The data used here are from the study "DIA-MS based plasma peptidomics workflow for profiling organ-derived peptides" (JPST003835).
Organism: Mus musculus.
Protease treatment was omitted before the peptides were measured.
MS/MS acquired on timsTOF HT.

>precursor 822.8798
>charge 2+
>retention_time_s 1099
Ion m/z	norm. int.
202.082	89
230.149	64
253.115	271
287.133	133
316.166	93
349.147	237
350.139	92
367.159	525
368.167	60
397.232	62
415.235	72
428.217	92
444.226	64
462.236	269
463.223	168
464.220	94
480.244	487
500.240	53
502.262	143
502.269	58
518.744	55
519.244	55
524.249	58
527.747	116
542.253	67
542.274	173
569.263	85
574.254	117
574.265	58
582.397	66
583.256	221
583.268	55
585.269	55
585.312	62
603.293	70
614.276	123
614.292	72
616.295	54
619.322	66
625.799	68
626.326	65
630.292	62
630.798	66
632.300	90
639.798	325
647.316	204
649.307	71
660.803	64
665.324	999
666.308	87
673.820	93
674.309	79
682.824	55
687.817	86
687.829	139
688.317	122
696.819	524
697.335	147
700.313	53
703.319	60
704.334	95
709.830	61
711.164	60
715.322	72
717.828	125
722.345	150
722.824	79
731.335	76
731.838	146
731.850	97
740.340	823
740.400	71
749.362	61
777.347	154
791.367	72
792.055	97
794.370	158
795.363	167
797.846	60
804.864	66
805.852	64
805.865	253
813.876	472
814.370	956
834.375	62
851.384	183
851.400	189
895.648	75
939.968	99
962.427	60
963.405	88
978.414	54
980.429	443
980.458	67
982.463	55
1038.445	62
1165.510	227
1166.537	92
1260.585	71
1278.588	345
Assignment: GQTKSYGEEGQLNSF
Match probability: 0.99
PTMs: none | Monoisotopic mass: 1643.7427 Da | Error: +1.4 ppm | Intensity explained: 66% | Bonds covered: 11 of 14 | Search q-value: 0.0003
Peak identities:
202.082: int NS
230.149: int TK
253.115: y2
287.133: b3
349.147: y3-H2O
350.139: y3-NH3
367.159: y3
415.235: b4
462.236: y4-H2O
463.223: y4-NH3
480.244: y4
502.262: b5
574.254: b11-H2O^2
583.256: b11^2
630.798: b12-H2O^2
639.798: b12^2
647.316: b6-H2O
665.324: b6
687.817: b13-H2O^2
688.317: b13-NH3^2
696.819: b13^2
704.334: b7-H2O
722.345: b7
731.335: b14-H2O^2
731.838: b14-NH3^2
740.340: b14^2
777.347: y7-NH3
794.370: y7
813.876: precursor-H2O^2
814.370: precursor-NH3^2
834.375: b8-NH3
851.384: b8
962.427: b9-H2O
963.405: b9-NH3
980.429: b9
1165.510: b11
1260.585: b12-H2O
1278.588: b12